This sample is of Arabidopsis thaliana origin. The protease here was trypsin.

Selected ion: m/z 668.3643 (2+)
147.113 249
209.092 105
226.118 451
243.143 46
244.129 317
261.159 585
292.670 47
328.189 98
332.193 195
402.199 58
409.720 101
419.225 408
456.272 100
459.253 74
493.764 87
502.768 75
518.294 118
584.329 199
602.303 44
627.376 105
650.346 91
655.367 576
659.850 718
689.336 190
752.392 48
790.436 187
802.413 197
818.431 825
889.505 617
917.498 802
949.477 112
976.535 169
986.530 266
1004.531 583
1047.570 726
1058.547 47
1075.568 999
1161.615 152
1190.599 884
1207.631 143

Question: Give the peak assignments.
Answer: y1 at 147.113, y2-H2O at 243.143, y2-NH3 at 244.129, y2 at 261.159, b5²⁺ at 328.189, y3 at 332.193, y4-NH3 at 402.199, b6²⁺ at 409.720, y4 at 419.225, b3 at 456.272, b7²⁺ at 459.253, b8-H2O²⁺ at 493.764, b8²⁺ at 502.768, y5 at 518.294, b4 at 584.329, a5 at 627.376, b5 at 655.367, prec-NH3²⁺ at 659.850, y7 at 752.392, a6 at 790.436, b6 at 818.431, a7 at 889.505, b7 at 917.498, a8 at 976.535, b8 at 1004.531, a9 at 1047.570, b9-NH3 at 1058.547, b9 at 1075.568

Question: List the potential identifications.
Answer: {"RLWQAYVSANK": "99%"}

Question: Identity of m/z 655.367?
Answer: For m/z 655.367, the assignment is b5: the first 5 residues (RLWQA), charge 1+.

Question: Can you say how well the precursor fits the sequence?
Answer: The theoretical m/z is 668.3620, which gives an error of +3.4 ppm.

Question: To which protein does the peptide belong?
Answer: Probable alpha,alpha-trehalose-phosphate synthase [UDP-forming] 8 (TPS8, Q0WUI9), residues 173 to 183 (other genes whose proteins hold it: 5).

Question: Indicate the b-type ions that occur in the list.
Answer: b3, b4, b5, b6, b7, b8 and b9.